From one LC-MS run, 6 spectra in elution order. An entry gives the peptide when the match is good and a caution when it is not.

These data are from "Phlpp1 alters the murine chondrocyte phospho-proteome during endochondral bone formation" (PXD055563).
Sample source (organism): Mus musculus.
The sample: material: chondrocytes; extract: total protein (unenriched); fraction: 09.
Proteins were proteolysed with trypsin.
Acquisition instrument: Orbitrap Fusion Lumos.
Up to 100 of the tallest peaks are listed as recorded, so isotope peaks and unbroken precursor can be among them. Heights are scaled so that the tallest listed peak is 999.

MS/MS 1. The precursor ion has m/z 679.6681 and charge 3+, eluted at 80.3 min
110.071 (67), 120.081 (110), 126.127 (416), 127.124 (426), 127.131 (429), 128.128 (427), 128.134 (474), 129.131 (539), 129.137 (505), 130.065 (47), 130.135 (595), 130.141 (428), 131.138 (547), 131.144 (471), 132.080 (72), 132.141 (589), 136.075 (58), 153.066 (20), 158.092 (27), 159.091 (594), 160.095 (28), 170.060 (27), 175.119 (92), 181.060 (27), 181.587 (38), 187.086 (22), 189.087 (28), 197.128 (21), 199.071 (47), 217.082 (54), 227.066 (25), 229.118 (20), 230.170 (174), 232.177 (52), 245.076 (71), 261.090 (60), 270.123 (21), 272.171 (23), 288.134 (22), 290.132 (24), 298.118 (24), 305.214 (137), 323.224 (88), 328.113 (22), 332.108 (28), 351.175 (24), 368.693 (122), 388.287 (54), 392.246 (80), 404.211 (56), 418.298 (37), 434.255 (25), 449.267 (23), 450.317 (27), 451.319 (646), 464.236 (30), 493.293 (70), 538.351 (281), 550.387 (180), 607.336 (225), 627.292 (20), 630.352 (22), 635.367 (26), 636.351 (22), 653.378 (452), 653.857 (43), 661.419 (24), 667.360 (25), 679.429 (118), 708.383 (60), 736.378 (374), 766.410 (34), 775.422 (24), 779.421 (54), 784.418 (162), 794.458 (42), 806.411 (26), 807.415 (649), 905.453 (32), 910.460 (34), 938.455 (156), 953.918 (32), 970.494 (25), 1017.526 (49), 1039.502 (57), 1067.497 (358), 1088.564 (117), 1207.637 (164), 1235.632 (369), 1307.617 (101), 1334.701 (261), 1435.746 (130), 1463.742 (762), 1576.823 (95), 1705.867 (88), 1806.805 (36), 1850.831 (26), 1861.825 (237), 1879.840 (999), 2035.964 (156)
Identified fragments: 451.319 (y1), 538.351 (y2), 653.378 (y3), 784.418 (y4), 970.494 (y5), 392.246 (b1), 493.293 (b2), 607.336 (b3), 736.378 (b4), 807.415 (b5), 938.455 (b6), 1067.497 (b7), 635.367 (y3-18), 636.351 (y3-17), 766.410 (y4-18), 708.383 (a4), 779.421 (a5), 910.460 (a6), 1039.502 (a7), 159.091 (W immonium), 305.214 (tag ion), 126.127 (reporter), 127.124 (reporter), 127.131 (reporter), 128.128 (reporter), 128.134 (reporter), 129.131 (reporter), 129.137 (reporter), 130.135 (reporter), 130.141 (reporter), 131.138 (reporter), 131.144 (reporter), 132.141 (reporter), 160.095 (W immonium M+1)
Candidate: [TMTpro]-STNEAMEWMN[Deamidated]SK[TMTpro] (confident, 99%)
Modified residues: a TMTpro tag on the N-terminus, deamidation on N10 and a TMTpro tag on K12
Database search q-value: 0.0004

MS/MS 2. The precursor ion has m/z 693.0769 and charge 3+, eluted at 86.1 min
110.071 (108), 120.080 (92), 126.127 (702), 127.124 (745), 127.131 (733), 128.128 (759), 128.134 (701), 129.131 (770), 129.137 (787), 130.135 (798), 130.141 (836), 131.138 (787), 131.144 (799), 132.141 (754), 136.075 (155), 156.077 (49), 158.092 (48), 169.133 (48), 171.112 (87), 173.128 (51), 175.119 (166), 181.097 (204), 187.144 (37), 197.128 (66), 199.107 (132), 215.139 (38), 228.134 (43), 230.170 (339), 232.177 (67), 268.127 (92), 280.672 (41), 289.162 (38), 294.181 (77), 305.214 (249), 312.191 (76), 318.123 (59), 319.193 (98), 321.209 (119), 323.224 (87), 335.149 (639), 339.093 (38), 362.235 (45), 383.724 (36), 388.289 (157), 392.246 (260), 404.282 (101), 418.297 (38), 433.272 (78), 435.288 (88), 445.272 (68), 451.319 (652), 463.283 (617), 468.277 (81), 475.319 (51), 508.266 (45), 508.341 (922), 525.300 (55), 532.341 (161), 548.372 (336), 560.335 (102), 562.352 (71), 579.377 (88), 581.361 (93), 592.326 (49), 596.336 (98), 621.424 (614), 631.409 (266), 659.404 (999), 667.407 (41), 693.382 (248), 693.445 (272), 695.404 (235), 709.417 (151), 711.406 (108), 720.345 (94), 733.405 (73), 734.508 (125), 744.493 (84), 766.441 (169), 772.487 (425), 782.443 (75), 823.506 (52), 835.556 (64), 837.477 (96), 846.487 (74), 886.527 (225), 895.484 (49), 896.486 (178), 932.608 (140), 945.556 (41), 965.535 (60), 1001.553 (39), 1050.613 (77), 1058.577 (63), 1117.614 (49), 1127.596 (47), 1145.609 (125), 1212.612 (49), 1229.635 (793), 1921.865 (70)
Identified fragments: 451.319 (y1), 508.341 (y2), 621.424 (y3), 734.508 (y4), 835.556 (y5), 932.608 (y6), 392.246 (b1), 463.283 (b2), 560.335 (b3), 659.404 (b4), 772.487 (b5), 886.527 (b6), 1001.553 (b7), 1058.577 (b8), 1145.609 (b9), 445.272 (b2-18), 1127.596 (b9-18), 435.288 (a2), 532.341 (a3), 631.409 (a4), 744.493 (a5), 1117.614 (a9), 169.133 (internal-PV-28), 171.112 (internal-LG), 181.097 (internal-PT-18), 187.144 (internal-TI-28), 197.128 (internal-PV), 199.107 (internal-PT), 215.139 (internal-TI), 228.134 (internal-IN), 294.181 (internal-PTI-18), 312.191 (internal-PTI), 305.214 (tag ion), 126.127 (reporter), 127.124 (reporter), 127.131 (reporter), 128.128 (reporter), 128.134 (reporter), 129.131 (reporter), 129.137 (reporter), 130.135 (reporter), 130.141 (reporter), 131.138 (reporter), 131.144 (reporter), 132.141 (reporter)
Candidate: [TMTpro]-SAPVINN[Deamidated]GSPTILGK[TMTpro] (confident, 99%)
Modified residues: a TMTpro tag on the N-terminus, deamidation on N7 and a TMTpro tag on K15
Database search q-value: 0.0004

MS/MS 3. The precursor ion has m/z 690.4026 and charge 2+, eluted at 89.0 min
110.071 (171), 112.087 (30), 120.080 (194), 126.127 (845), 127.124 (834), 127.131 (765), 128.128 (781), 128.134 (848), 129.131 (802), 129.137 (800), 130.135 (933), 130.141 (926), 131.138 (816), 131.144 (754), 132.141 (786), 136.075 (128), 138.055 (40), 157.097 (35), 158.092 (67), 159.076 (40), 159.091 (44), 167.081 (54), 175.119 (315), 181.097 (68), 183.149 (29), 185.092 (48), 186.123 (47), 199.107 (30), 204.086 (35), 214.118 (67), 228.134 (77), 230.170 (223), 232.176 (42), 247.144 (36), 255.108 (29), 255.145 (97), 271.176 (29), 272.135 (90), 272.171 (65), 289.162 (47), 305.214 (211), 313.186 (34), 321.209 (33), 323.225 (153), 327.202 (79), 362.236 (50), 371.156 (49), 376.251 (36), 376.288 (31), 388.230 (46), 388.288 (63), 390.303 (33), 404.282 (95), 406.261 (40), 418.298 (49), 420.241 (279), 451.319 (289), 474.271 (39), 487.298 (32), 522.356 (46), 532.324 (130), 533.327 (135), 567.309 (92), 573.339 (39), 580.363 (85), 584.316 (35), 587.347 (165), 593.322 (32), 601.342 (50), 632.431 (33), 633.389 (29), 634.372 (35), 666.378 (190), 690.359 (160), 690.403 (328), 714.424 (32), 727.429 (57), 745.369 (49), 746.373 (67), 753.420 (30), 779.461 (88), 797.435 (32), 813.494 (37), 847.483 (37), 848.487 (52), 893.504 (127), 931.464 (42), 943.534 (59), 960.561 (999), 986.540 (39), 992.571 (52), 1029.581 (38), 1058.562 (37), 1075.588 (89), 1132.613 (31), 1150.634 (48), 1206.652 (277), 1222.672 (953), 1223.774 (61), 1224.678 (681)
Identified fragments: 175.119 (y1), 289.162 (y2), 388.230 (y3), 487.298 (y4), 601.342 (y5), 714.424 (y6), 813.494 (y7), 960.561 (y8), 420.241 (b1), 567.309 (b2), 666.378 (b3), 779.461 (b4), 893.504 (b5), 992.571 (b6), 158.092 (y1-17), 272.135 (y2-17), 584.316 (y5-17), 943.534 (y8-17), 690.403 (parent(2+)), 313.186 (internal-NVV), 327.202 (internal-VIN), 474.271 (internal-FVIN), 112.087 (R-17 immonium), 120.080 (F immonium), 305.214 (tag ion), 126.127 (reporter), 127.124 (reporter), 127.131 (reporter), 128.128 (reporter), 128.134 (reporter), 129.131 (reporter), 129.137 (reporter), 130.135 (reporter), 130.141 (reporter), 131.138 (reporter), 131.144 (reporter), 132.141 (reporter)
Candidate: [TMTpro]-N[Deamidated]FVINVVNR (confident, 99%)
Modified residues: a TMTpro tag on the N-terminus and deamidation on N1
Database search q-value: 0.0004

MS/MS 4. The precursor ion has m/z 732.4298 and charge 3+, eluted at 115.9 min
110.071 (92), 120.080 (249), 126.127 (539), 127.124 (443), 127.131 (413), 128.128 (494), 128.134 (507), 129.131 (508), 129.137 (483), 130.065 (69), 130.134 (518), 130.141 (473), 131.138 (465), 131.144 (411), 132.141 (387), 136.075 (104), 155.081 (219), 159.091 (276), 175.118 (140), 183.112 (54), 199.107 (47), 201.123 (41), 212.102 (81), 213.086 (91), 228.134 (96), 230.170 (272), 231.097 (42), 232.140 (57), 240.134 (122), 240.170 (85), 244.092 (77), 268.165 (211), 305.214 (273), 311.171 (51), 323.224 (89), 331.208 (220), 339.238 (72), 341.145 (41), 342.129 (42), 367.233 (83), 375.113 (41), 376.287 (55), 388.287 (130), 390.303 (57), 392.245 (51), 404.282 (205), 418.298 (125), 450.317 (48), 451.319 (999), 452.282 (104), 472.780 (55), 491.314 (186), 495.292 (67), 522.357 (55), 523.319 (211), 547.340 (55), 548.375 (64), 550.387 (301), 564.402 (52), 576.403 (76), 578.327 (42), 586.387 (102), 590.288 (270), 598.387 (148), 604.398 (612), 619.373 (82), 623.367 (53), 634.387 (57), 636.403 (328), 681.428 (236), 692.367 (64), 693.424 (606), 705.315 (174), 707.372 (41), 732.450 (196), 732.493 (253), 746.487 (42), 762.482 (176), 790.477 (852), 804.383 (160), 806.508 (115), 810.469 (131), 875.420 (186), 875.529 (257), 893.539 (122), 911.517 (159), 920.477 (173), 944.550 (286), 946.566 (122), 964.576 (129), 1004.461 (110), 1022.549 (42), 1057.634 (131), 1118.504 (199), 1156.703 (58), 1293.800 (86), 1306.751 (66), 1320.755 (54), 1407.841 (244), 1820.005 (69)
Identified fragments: 451.319 (y1), 550.387 (y2), 681.428 (y3), 810.469 (y4), 911.517 (y5), 404.282 (b1), 491.314 (b2), 604.398 (b3), 790.477 (b4), 944.550 (b6), 1057.634 (b7), 1156.703 (b8), 1022.549 (y6-17), 586.387 (b3-18), 376.287 (a1), 576.403 (a3), 762.482 (a4), 268.165 (internal-PGL), 367.233 (internal-PGLV), 495.292 (internal-PGLVQ), 159.091 (W immonium), 305.214 (tag ion), 126.127 (reporter), 127.124 (reporter), 127.131 (reporter), 128.128 (reporter), 128.134 (reporter), 129.131 (reporter), 129.137 (reporter), 130.134 (reporter), 130.141 (reporter), 131.138 (reporter), 131.144 (reporter), 132.141 (reporter)
Candidate: [TMTpro]-VSLWPGLVQTEMVK[TMTpro] (confident, 99%)
Modified residues: a TMTpro tag on the N-terminus and a TMTpro tag on K14
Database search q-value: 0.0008
Termini: one end was not made by the enzyme

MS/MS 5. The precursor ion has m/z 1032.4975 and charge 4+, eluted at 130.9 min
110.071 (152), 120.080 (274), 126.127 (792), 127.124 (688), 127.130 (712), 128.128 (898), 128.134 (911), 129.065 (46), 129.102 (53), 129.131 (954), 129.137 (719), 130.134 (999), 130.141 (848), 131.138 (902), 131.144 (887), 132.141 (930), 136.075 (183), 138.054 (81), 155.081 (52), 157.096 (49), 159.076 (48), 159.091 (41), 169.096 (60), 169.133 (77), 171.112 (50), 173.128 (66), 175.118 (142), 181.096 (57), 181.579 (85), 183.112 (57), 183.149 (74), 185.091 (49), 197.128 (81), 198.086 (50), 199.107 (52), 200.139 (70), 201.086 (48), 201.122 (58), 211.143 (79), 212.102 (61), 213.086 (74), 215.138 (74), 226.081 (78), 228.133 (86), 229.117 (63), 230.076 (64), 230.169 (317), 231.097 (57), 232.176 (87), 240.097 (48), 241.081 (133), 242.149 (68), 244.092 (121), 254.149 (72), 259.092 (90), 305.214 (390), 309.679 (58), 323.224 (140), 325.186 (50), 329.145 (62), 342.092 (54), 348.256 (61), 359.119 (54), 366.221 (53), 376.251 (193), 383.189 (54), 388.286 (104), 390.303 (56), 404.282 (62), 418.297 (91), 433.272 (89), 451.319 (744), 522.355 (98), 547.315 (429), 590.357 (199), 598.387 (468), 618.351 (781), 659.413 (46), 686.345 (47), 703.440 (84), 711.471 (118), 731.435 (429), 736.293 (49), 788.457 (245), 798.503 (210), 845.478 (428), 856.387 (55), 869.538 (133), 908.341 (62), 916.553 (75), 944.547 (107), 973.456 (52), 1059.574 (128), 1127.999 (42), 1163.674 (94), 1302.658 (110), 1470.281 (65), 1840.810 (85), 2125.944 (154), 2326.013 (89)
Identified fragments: 451.319 (y1), 598.387 (y2), 711.471 (y3), 798.503 (y4), 869.538 (y5), 376.251 (b1), 433.272 (b2), 547.315 (b3), 618.351 (b4), 731.435 (b5), 788.457 (b6), 845.478 (b7), 944.547 (b8), 1059.574 (b9), 1302.658 (b11), 1840.810 (b15), 2125.944 (b18), 2326.013 (b20), 348.256 (a1), 590.357 (a4), 703.440 (a5), 916.553 (a8), 129.102 (internal-GV-28), 157.096 (internal-GV), 159.076 (internal-AS), 171.112 (internal-LG), 173.128 (internal-SL-28), 183.112 (internal-SL-18), 200.139 (internal-NL-28), 201.086 (internal-EA), 201.122 (internal-SL), 226.081 (internal-NE-18), 228.133 (internal-NL), 229.117 (internal-LD), 230.076 (internal-DN), 231.097 (internal-EE-28), 241.081 (internal-EE-18), 242.149 (internal-ALG), 244.092 (internal-NE), 259.092 (internal-EE), 329.145 (internal-VDN), 359.119 (internal-DNE), 120.080 (F immonium), 305.214 (tag ion), 126.127 (reporter), 127.124 (reporter), 127.130 (reporter), 128.128 (reporter), 128.134 (reporter), 129.131 (reporter), 129.137 (reporter), 130.134 (reporter), 130.141 (reporter), 131.138 (reporter), 131.144 (reporter), 132.141 (reporter)
Candidate: [TMTpro]-AGNALGGVDNEEEEELGDEAMM[Oxidation]ALDQNLASLFK[TMTpro] plus a sodium ion in place of a proton (+21.982 Da), site not determined (possible, 45%); or [TMTpro]-AGNALGGVDNEEEEELGDEAM[Oxidation]MALDQNLASLFK[TMTpro], carrying a sodium ion in place of a proton (+21.982 Da) at an undetermined site (possible, 40%)

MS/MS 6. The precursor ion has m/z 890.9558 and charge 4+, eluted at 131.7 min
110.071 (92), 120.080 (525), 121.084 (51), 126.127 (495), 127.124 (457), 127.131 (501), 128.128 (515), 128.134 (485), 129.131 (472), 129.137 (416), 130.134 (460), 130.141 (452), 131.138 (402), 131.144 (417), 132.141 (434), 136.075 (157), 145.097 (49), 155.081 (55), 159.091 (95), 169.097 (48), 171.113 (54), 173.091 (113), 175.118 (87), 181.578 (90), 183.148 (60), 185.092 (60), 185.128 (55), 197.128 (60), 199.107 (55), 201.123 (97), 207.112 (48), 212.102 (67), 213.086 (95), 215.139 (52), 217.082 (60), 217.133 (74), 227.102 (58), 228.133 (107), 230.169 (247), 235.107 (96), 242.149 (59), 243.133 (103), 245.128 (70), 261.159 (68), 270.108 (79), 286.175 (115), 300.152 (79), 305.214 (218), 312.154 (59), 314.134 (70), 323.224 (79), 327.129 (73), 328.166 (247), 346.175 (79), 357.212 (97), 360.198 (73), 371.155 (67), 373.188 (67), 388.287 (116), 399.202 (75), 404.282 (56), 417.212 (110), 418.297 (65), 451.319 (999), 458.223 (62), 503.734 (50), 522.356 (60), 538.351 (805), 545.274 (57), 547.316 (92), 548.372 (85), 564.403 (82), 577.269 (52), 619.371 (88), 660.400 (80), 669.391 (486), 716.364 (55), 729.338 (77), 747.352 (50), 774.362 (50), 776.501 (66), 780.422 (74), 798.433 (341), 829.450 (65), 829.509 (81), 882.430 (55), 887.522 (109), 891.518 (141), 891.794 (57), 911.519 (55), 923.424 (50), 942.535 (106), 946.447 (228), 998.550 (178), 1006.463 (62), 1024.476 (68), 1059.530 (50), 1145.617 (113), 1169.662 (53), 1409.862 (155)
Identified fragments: 451.319 (y1), 538.351 (y2), 669.391 (y3), 798.433 (y4), 911.519 (y5), 998.550 (y6), 1145.617 (y7), 173.091 (b2), 286.175 (b3), 357.212 (b4), 545.274 (b6), 747.352 (b8), 946.447 (b10), 1059.530 (b11), 780.422 (y4-18), 155.081 (b2-18), 729.338 (b8-18), 145.097 (a2), 171.113 (internal-LG), 185.092 (internal-PD-28), 185.128 (internal-AI), 199.107 (internal-TP), 201.123 (internal-SL), 207.112 (internal-FS-28), 213.086 (internal-PD), 215.139 (internal-EI-28), 217.082 (internal-DT), 217.133 (internal-PF-28), 235.107 (internal-FS), 242.149 (internal-ALG), 243.133 (internal-EI), 245.128 (internal-PF), 261.159 (internal-IF), 270.108 (internal-GPD), 314.134 (internal-PDT), 328.166 (internal-TPF-18), 346.175 (internal-TPF), 371.155 (internal-GPDT), 373.188 (internal-IAMG), 417.212 (internal-PFTA), 120.080 (F immonium), 305.214 (tag ion), 126.127 (reporter), 127.124 (reporter), 127.131 (reporter), 128.128 (reporter), 128.134 (reporter), 129.131 (reporter), 129.137 (reporter), 130.134 (reporter), 130.141 (reporter), 131.138 (reporter), 131.144 (reporter), 132.141 (reporter), 121.084 (F immonium M+1)
Candidate: TAIAMGMAQALGPDTPFTAIAGSEIFSLEMSK[TMTpro] (confident, 99%)
Modified residues: a TMTpro tag on K32
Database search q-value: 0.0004